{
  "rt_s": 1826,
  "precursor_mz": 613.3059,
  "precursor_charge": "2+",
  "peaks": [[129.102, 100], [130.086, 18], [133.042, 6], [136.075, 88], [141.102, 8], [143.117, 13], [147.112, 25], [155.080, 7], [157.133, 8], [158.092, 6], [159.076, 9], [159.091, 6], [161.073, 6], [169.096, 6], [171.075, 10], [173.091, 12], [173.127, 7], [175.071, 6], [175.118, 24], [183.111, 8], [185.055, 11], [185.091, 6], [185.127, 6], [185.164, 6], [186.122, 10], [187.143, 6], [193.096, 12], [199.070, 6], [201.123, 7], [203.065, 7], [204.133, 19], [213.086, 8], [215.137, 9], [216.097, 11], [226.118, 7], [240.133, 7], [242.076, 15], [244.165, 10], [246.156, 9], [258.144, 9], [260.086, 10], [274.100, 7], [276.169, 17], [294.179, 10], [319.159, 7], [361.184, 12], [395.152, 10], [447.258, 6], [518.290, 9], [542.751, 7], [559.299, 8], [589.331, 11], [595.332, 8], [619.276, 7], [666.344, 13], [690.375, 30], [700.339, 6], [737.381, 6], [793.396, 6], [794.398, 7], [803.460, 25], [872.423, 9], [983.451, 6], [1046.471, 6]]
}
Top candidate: DSGYLTAATAQK (almost certain)
Modifications: none; Chemical formula: C52H84N14O20; Theoretical neutral mass: 1224.5986 Da; Intensity explained: 47%; Bond coverage: 8 of 11; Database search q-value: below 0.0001; Neutral mass: 1224.597 Da
Peak annotations:
129.102	y1-H2O
130.086	y1-NH3
136.075	Y immonium
147.112	y1
175.071	a2
185.055	b2-H2O
203.065	b2
242.076	b3-H2O
258.144	y2-NH3
260.086	b3
447.258	y4
518.290	y5
589.331	y6
619.276	b6-H2O
690.375	y7
803.460	y8

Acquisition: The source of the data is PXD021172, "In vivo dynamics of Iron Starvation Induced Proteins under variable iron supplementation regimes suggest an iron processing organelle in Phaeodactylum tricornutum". Organism: Phaeodactylum tricornutum. The study follows the in vivo localisation of fluorescently tagged iron starvation induced proteins in the diatom Phaeodactylum tricornutum under different iron sources and iron status. A global proteomic analysis compared iron-deficient cells with iron-deficient cells exposed to the siderophore-analogue gallium-desferrichrome (Ga(III)-DFCH) to identify cellular responses to siderophores. Proteolysis: trypsin. MS/MS acquired on Q Exactive Plus.